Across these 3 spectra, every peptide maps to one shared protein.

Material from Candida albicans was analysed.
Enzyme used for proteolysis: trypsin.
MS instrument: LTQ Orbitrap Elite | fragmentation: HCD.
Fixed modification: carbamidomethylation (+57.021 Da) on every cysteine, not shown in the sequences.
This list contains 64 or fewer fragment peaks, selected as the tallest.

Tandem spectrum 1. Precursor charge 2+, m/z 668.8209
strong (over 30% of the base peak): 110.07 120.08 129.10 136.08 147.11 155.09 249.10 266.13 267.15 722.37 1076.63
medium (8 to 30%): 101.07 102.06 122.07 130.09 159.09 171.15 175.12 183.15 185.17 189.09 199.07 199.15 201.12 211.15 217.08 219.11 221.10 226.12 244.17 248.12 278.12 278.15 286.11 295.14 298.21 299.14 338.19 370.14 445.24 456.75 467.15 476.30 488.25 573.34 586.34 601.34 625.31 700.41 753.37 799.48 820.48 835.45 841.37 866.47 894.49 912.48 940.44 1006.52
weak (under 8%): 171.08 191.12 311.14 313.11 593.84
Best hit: ESNGNIPTWYR
Probability: 99%
Explained peaks: 102.06 -> a1, 136.08 -> immonium Y, 159.09 -> immonium W, 175.12 -> y1, 189.09 -> a2, 199.07 -> b2-H2O, 217.08 -> b2, 286.11 -> internal-NGN, 313.11 -> b3-H2O, 338.19 -> y2, 370.14 -> b4-H2O, 625.31 -> y4, 722.37 -> y5, 835.45 -> y6, 1006.52 -> y8

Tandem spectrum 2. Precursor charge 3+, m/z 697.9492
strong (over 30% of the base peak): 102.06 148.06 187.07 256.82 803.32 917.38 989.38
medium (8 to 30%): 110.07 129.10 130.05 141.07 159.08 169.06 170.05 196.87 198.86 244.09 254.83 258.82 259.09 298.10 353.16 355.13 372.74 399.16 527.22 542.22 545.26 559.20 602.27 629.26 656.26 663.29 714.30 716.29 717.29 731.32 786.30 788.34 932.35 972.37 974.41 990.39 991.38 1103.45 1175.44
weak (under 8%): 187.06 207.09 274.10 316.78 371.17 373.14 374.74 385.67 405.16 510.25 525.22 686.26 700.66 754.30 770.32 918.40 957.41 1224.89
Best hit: KTEGEGEGEGEGESSSHQEE
Probability: 99%
Explained peaks: 102.06 -> immonium E, 110.07 -> immonium H, 130.05 -> y1-H2O, 148.06 -> y1, 159.08 -> internal-EG-CO, 169.06 -> internal-EG-H2O, 187.07 -> internal-EG, 244.09 -> internal-GEG, 259.09 -> y2-H2O, 274.10 -> internal-GES, 353.16 -> internal-SHQ, 373.14 -> internal-EGEG, 385.67 -> b8-H2O++, 399.16 -> internal-SSSH, 405.16 -> y3, 542.22 -> y4, 545.26 -> b5, 602.27 -> b6, 629.26 -> y5, 714.30 -> b7-NH3, 716.29 -> y6, 731.32 -> b7, 770.32 -> b8-H2O, 786.30 -> y7-NH3, 788.34 -> b8, 803.32 -> y7, 917.38 -> b9, 932.35 -> y8, 972.37 -> y9-NH3, 974.41 -> b10, 989.38 -> y9, 1103.45 -> b11, 1175.44 -> y11

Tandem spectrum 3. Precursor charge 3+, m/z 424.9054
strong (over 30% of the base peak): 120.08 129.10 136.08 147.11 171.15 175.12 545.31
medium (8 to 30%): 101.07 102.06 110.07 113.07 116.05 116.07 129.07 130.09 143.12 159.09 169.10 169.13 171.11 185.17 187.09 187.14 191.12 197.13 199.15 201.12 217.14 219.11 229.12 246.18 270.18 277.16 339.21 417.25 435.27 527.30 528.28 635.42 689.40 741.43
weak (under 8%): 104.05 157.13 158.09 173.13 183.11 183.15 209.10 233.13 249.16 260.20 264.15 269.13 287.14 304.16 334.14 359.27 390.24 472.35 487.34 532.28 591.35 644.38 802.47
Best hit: VVAFDPVQIER
Probability: 99%
Explained peaks: 101.07 -> immonium Q, 102.06 -> immonium E, 120.08 -> immonium F, 158.09 -> y1-NH3, 171.15 -> a2, 175.12 -> y1, 199.15 -> b2, 264.15 -> y4-H2O++, 270.18 -> b3, 287.14 -> y2-NH3, 304.16 -> y2, 334.14 -> internal-AFD, 417.25 -> b4, 527.30 -> y4-H2O, 528.28 -> y4-NH3, 532.28 -> b5, 545.31 -> y4, 644.38 -> y5, 741.43 -> y6

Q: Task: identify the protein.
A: Single-stranded DNA-binding protein (RIM1, Q5AA01).

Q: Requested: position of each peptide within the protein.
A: ESNGNIPTWYR (54-64), VVAFDPVQIER (65-75), KTEGEGEGEGEGESSSHQEE (124-143).

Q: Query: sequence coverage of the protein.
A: Of the 143 residues in the protein, the peptides cover 42, or 29%.